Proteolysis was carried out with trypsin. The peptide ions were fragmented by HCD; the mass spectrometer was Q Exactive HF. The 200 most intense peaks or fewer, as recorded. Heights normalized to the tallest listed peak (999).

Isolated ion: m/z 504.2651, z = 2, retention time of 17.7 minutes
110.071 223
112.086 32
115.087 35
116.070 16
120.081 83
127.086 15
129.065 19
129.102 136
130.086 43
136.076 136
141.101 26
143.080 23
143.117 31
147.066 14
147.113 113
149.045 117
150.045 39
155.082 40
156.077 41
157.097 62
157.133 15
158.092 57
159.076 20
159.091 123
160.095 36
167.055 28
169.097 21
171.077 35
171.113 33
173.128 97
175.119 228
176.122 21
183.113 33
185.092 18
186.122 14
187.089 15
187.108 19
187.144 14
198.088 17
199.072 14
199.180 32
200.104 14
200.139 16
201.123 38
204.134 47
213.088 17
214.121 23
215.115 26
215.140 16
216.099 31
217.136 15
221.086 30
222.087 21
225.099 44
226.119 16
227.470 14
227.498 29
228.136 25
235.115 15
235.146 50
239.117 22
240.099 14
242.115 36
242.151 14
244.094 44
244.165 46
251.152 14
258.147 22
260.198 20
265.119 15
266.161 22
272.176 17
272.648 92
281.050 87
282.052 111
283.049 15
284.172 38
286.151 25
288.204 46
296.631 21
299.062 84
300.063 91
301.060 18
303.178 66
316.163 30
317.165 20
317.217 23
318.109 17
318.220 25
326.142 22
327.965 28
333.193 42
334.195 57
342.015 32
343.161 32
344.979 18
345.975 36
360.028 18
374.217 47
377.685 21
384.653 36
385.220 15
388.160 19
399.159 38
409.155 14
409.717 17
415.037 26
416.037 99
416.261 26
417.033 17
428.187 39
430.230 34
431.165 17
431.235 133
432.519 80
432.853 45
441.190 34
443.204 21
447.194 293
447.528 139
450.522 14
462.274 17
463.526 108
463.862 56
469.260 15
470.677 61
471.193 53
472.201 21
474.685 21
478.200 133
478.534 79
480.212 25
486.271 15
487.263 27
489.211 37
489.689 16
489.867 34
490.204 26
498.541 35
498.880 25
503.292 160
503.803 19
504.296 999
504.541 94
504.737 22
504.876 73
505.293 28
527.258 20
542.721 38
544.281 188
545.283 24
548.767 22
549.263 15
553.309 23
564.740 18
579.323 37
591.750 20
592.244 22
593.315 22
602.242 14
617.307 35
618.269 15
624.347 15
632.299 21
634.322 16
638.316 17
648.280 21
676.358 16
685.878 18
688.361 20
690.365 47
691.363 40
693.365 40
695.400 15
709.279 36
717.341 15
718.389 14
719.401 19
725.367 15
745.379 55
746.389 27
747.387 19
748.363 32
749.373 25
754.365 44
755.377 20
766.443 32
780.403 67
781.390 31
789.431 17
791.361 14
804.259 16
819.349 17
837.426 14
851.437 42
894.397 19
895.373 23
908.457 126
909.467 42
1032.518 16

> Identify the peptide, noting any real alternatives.
VGASNYLQR
Estimated probability: 99%

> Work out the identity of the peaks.
- 175.119: y1
- 129.102: a2
- 136.076: Imm-Y
- 908.457: y8
- 780.403: y6
- 303.178: y2
- 157.097: b2
- 158.092: y1-NH3
- 851.437: y7
- 909.467: y8+i
- 693.365: y5
- 579.323: y4
- 112.086: Imm-R-NH3
- 416.261: y3
- 286.151: y2-NH3
- 228.136: b3
- 176.122: y1+i
- 200.139: a3